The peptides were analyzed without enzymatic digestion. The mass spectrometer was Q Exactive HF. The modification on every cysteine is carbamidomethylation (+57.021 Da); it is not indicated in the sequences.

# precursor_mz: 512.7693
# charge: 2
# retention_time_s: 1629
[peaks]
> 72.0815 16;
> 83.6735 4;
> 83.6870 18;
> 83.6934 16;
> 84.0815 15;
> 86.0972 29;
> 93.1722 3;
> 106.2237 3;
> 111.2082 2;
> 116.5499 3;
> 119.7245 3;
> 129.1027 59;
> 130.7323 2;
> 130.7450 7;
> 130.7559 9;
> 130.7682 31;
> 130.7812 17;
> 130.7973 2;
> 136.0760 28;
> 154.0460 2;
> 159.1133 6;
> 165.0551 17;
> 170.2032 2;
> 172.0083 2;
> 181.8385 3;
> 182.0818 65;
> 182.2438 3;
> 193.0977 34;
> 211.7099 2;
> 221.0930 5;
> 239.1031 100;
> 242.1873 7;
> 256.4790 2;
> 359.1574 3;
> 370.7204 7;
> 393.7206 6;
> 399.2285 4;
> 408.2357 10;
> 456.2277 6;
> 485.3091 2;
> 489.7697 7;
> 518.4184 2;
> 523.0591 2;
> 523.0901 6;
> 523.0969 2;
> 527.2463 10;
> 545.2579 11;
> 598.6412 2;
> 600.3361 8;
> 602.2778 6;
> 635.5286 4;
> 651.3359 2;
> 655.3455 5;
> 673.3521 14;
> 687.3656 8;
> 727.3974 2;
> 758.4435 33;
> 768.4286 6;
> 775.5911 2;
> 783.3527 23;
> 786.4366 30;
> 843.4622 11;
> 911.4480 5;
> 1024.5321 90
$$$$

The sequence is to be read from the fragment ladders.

Converting the precursor at m/z 512.7693 (2+) to neutral mass gives 1023.524 Da.

y ladder from the C-terminus, baseline water + proton = 19.018:
y1 182.0818: +163.0640 = Y
y2 239.1031: +57.0213 = G
y ion 783.3527: +544.2496 = a gap that this step does not resolve
y ion 911.4480: +128.0953 = K
Taking the last y ion from MH+ leaves 113.08 = L/I

b series, reading in from the N-terminus, initial value a proton (1.007):
b2 242.1873: +241.1800 = a gap that fits K + L/I (order open)
b4 485.3091: +243.1218 = a gap that fits D + K, or R + S (order open)
b5 600.3361: +115.0270 = D
b6 687.3656: +87.0295 = S
b7 786.4366: +99.0710 = V
b8 843.4622: +57.0256 = G
Gap from the last b ion to MH+ - H2O: 163.06 = Y

These singly charged ions give only part of the sequence: LK<243.1218>DSVGY. Read L as L or I.

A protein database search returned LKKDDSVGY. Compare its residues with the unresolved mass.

KD weighs 243.122, for the gap of 243.1218.
Total: 1023.524 Da calculated, 1023.524 Da from the precursor.

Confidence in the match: confident
Fragment assignments:
- 239.1031: y_2
- 1024.5321: parent
- 182.0818: y_1
- 758.4435: a_7
- 786.4366: b_7
- 86.0972: imm(L/I)
- 136.0760: imm(Y)
- 783.3527: y_7
- 72.0815: imm(V)
- 84.0815: imm(K-NH3)
- 843.4622: b_8
- 687.3656: b_6
- 600.3361: b_5
- 242.1873: b_2
- 456.2277: y_8^2+
- 768.4286: b_7-H2O
- 393.7206: b_7^2+
- 221.0930: y_2-H2O
- 911.4480: y_8
- 359.1574: int KDD
- 485.3091: b_4